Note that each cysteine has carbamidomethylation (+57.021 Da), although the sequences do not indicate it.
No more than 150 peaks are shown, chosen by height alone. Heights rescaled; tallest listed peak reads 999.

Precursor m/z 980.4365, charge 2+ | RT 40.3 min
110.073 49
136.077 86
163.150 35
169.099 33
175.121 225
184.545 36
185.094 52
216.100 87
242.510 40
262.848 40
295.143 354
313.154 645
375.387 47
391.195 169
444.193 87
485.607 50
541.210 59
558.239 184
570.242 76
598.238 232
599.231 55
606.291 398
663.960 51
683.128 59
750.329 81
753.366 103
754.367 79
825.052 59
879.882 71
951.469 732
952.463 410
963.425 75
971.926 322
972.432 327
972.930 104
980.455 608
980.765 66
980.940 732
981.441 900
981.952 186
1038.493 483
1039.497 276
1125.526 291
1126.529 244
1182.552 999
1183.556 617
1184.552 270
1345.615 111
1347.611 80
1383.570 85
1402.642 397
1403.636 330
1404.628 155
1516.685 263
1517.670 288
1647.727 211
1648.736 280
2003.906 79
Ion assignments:
ion	m/z
y1	175.121
y3	391.195
y5	606.291
y6	753.366
y8	951.469
y9	1038.493
y10	1125.526
y11	1182.552
y12	1345.615
y13	1402.642
y14	1516.685
y15	1647.727
b2	185.094
b3	313.154
b4	444.193
b5	558.239
y14-NH3++	750.329
y16-NH3++	879.882
b3-H2O	295.143
b5-NH3	541.210
b6-NH3	598.238
precursor-NH3++	971.926
internal SQ	216.100
imm(Y)	136.077
y6 M+1	754.367
precursor-NH3++ M+1	972.432
precursor-NH3++ M+2	972.930
y9 M+1	1039.497
y10 M+1	1126.529
y11 M+1	1183.556
y11 M+2	1184.552
y13 M+1	1403.636
y13 M+2	1404.628
y15 M+1	1648.736
Possible peptides:
#1 PSQMNGYGSSPTFSQTDR	very strong
Mods: none | Chemical formula: C81H122N24O31S | Theoretical neutral mass: 1958.8429 Da | Source protein: Epidermal growth factor receptor kinase substrate 8 (EPS8, Q12929) | Species: Homo sapiens | Measured neutral mass: 1958.858 Da | Residues whose order the peaks leave open: P1-S2, P11-T12, S14-Q15, T16-D17

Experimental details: The sample was sourced from Homo sapiens. Acquired with HCD fragmentation.